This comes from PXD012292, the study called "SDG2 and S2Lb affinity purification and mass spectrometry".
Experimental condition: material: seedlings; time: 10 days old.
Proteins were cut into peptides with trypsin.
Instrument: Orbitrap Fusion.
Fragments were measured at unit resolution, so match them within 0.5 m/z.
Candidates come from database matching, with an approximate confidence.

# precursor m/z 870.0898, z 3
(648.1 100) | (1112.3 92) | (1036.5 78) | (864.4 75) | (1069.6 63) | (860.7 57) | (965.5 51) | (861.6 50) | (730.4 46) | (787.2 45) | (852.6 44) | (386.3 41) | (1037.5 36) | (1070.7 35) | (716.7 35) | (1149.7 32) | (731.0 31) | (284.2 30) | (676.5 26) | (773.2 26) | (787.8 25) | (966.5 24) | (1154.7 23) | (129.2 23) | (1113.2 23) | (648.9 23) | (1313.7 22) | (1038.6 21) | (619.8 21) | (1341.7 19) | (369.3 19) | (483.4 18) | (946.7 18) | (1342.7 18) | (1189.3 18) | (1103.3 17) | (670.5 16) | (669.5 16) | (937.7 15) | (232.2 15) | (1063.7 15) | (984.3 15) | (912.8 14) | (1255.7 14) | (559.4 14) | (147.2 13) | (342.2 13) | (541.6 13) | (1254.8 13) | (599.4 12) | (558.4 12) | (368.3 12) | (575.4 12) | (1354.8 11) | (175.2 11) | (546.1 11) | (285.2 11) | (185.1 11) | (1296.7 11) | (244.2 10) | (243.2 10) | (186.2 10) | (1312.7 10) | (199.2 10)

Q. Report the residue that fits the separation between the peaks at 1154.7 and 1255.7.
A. The gap equals 101.0 and corresponds to threonine (T), which has a residue mass of 101.0.

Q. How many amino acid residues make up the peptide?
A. Residues: 23.

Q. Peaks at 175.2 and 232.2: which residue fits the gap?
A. Measured gap 57.0 versus residue mass 57.0: a match to glycine (G).

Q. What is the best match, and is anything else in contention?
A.
* FTHPEDKEVATGFIAFTNSFHGR - 0.99

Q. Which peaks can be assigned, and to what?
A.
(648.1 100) b(12)-H2O(2+) | (1112.3 92) y(20)(2+) | (1036.5 78) y(9) | (864.4 75) precursor-H2O(3+) | (1069.6 63) ? | (860.7 57) ? | (965.5 51) y(8) | (861.6 50) ? | (730.4 46) b(13)(2+) | (787.2 45) b(14)(2+) | (852.6 44) ? | (386.3 41) b(3) | (1037.5 36) y(9) M+1 | (1070.7 35) ? | (716.7 35) ? | (1149.7 32) y(10) | (731.0 31) ? | (284.2 30) ? | (676.5 26) ? | (773.2 26) ? | (787.8 25) ? | (966.5 24) ? | (1154.7 23) b(10) | (129.2 23) ? | (1113.2 23) ? | (648.9 23) ? | (1313.7 22) ? | (1038.6 21) ? | (619.8 21) ? | (1341.7 19) ? | (369.3 19) y(3) | (483.4 18) b(4) or y(8)(2+) | (946.7 18) b(17)(2+) | (1342.7 18) ? | (1189.3 18) b(21)(2+) | (1103.3 17) y(20)-H2O(2+) | (670.5 16) ? | (669.5 16) ? | (937.7 15) b(17)-H2O(2+) | (232.2 15) y(2) | (1063.7 15) y(19)(2+) | (984.3 15) b(8) | (912.8 14) ? | (1255.7 14) b(11) | (559.4 14) ? | (147.2 13) ? | (342.2 13) ? | (541.6 13) ? | (1254.8 13) ? | (599.4 12) ? | (558.4 12) ? | (368.3 12) b(3)-H2O | (575.4 12) y(10)(2+) | (1354.8 11) ? | (175.2 11) y(1) | (546.1 11) ? | (285.2 11) ? | (185.1 11) ? | (1296.7 11) y(11) | (244.2 10) ? | (243.2 10) ? | (186.2 10) ? | (1312.7 10) b(12) | (199.2 10) ?

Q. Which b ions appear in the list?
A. b3, b8, b10, b11, b12, b13, b14, b17 and b21.

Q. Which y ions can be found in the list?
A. y1, y2, y3, y8, y9, y10, y11, y19 and y20.